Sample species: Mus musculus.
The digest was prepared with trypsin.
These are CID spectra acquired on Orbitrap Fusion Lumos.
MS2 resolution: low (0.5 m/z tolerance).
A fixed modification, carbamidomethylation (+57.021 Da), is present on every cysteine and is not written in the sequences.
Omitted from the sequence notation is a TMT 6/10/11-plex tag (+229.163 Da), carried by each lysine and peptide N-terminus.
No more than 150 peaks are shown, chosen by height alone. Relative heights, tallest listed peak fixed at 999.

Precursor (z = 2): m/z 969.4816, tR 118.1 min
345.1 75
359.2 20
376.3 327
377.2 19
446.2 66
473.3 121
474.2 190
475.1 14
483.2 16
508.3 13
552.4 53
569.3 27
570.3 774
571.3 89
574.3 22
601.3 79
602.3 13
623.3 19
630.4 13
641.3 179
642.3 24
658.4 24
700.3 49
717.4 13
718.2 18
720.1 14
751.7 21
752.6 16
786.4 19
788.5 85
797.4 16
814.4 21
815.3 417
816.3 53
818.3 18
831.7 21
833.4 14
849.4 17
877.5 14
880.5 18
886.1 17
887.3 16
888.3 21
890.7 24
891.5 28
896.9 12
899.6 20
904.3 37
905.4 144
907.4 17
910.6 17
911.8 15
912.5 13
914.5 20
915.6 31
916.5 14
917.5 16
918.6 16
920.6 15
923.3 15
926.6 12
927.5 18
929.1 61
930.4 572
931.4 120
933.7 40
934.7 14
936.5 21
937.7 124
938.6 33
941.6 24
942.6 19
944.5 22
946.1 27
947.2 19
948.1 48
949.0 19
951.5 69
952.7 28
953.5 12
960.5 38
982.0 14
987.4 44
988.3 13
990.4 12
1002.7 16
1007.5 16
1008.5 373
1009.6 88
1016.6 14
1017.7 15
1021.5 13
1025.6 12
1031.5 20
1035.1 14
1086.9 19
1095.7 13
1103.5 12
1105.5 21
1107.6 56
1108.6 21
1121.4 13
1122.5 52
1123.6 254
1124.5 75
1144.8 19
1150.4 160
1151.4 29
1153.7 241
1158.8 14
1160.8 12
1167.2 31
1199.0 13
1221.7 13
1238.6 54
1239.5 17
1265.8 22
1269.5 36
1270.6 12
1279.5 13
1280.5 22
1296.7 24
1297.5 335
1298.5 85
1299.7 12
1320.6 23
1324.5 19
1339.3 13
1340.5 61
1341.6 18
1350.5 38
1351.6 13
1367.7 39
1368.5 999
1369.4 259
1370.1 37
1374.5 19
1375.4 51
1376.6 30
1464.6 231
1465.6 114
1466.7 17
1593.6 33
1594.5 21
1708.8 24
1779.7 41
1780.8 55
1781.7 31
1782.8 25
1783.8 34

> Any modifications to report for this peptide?
No, none to report.

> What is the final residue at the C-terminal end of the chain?
Lysine, K.

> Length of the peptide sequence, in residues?
Its length is 13 residues.

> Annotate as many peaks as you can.
y1 (376.3); y2 (473.3); y3 (570.3); y4 (641.3); y5 (788.5); y6 (951.5); y7 (1008.5); y8 (1123.6); y9 (1238.6); y10 (1367.7); y11 (1464.6); y12 (1593.6); b1 (345.1); b2 (474.2); b4 (700.3); b5 (815.3); b6 (930.4); b7 (987.4); b8 (1150.4); b9 (1297.5); b10 (1368.5); b11 (1465.6); y1-17 (359.2); y3-18 (552.4); y8-18 (1105.5); a2 (446.2); a8 (1122.5); a9 (1269.5); a10 (1340.5); parent-18^2+ (960.5); y1 isotope (377.2); b2 isotope (475.1); y4 isotope (642.3); b5 isotope (816.3); b6 isotope (931.4); y6 isotope (952.7); b7 isotope (988.3); y7 isotope (1009.6); y8 isotope (1124.5); b8 isotope (1151.4); y9 isotope (1239.5); b9 isotope (1298.5); b10 isotope (1369.4); b11 isotope (1466.7); y12 isotope (1594.5)

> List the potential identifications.
DEPEDDGYFAPPK
Certainty: near certain, 99%

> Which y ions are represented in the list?
y1, y2, y3, y4, y5, y6, y7, y8, y9, y10, y11 and y12.

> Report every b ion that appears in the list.
b1, b2, b4, b5, b6, b7, b8, b9, b10 and b11.

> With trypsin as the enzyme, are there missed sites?
No, none.

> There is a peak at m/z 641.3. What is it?
The ion y4 gives the peak at m/z 641.3; it corresponds to the last 4 residues (APPK), charge 1+.